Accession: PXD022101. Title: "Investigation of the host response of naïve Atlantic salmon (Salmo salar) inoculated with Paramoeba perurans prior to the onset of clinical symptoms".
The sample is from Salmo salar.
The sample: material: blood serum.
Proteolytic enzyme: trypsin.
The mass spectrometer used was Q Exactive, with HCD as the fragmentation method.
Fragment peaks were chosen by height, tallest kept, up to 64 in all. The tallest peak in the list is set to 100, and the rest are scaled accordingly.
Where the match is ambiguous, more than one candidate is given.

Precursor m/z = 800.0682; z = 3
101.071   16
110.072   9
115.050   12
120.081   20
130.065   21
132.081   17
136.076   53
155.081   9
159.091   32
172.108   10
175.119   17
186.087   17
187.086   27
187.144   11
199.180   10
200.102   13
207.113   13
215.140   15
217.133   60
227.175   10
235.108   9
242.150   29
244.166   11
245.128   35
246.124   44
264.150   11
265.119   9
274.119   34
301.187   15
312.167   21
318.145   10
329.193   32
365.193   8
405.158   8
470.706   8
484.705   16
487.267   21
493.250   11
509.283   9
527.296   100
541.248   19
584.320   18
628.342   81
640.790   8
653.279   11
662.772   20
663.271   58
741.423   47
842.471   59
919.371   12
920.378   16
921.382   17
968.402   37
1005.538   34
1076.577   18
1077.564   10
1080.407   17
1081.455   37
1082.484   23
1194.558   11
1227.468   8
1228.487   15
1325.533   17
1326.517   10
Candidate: LNHQC(cam)WEILQAYTITPTPGR
Confidence: 99%
Modifications: carbamidomethylation on C5 | Monoisotopic mass: 2397.1899 Da | Error: -3.0 ppm | Share of listed intensity explained: 54% | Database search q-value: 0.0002 | From protein: Complement component C8 gamma chain (CO8G, B9EM38) | Protein positions: 109-128 | Neutral mass: 2397.183 Da | Residues whose order the peaks leave open: L1-H3, W6-E7, L9-Q10, P16-T17, P18-G19
Fragment ions:
101.071   16 Q immonium
110.072   9 H immonium
115.050   12 ?
120.081   20 ?
130.065   21 ?
132.081   17 ?
136.076   53 Y immonium
155.081   9 int(PG)
159.091   32 W immonium
172.108   10 int(QA-CO)
175.119   17 y1
186.087   17 ?
187.086   27 ?
187.144   11 int(TI-CO)
199.180   10 int(IL-CO)
200.102   13 int(QA)
207.113   13 y4-NH3++
215.140   15 int(TI)
217.133   60 ?
227.175   10 int(IL)
235.108   9 int(AY)
242.150   29 int(LQ)
244.166   11 ?
245.128   35 ?
246.124   44 ?
264.150   11 y5++
265.119   9 int(YT)
274.119   34 ?
301.187   15 ?
312.167   21 y3-NH3
318.145   10 ?
329.193   32 y3
365.193   8 b3
405.158   8 ?
470.706   8 ?
484.705   16 b7++
487.267   21 ?
493.250   11 b4
509.283   9 y5-H2O
527.296   100 y5
541.248   19 b8++
584.320   18 ?
628.342   81 y6
640.790   8 ?
653.279   11 b5
662.772   20 ?
663.271   58 ?
741.423   47 y7
842.471   59 y8
919.371   12 ?
920.378   16 ?
921.382   17 ?
968.402   37 b7
1005.538   34 y9
1076.577   18 y10
1077.564   10 ?
1080.407   17 ?
1081.455   37 ?
1082.484   23 ?
1194.558   11 ?
1227.468   8 ?
1228.487   15 ?
1325.533   17 ?
1326.517   10 ?